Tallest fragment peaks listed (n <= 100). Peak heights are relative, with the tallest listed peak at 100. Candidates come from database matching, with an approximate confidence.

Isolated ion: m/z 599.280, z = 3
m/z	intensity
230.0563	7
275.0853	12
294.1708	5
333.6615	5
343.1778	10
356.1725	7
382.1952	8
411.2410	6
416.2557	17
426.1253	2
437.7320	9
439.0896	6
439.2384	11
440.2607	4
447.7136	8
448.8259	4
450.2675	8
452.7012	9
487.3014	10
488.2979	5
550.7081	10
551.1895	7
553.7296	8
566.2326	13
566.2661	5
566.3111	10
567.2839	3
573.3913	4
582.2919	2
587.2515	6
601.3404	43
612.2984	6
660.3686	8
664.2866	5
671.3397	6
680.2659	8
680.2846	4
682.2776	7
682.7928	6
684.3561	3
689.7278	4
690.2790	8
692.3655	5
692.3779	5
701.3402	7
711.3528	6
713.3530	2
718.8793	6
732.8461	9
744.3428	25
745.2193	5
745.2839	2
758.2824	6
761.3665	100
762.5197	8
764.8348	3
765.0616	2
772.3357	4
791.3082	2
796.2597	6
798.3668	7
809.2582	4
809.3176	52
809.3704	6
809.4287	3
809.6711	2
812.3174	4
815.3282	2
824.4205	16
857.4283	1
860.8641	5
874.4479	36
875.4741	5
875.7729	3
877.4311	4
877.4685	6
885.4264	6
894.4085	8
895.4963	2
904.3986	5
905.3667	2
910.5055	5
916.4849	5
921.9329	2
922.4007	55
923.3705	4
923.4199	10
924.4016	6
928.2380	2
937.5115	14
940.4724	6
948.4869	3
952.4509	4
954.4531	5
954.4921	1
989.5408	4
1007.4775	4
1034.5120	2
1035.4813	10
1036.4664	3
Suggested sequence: RLS(+79.97)ENEIIC(+57.02)NALQR
Conf.: secure, 99%
PTMs: phosphorylation on S3 and carbamidomethylation on C9 | Calculated mass: 1794.8448 Da | Share of listed intensity explained: 54% | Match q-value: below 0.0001 | Protein: Calcium-binding and coiled-coil domain-containing protein 2 (CALCOCO2, Q13137)
Peak identities: y6 761.3665; b7 922.4007; b6 809.3176; y5 601.3404; y7 874.4479; y6-NH3 744.3428; y3 416.2557; b7-H3PO4 824.4205; b8-H3PO4 937.5115; b4 566.2326; y4 487.3014; b8 1035.4813; y7 2+ 437.7320; b7-H2O 2+ 452.7012; a7 894.4085; b6-H3PO4 2+ 356.1725; b11-NH3 2+ 682.2776; y11-H2O 2+ 671.3397; b6-H3PO4 711.3528; b7-H2O 904.3986; b5 680.2846; b5-H3PO4 582.2919; b6-H2O 791.3082; b7-NH3 905.3667; y7-NH3 857.4283

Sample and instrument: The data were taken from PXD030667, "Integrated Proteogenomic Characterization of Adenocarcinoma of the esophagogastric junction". Derived from Homo sapiens. Peptides were produced with trypsin as the protease. Instrument = autoflex.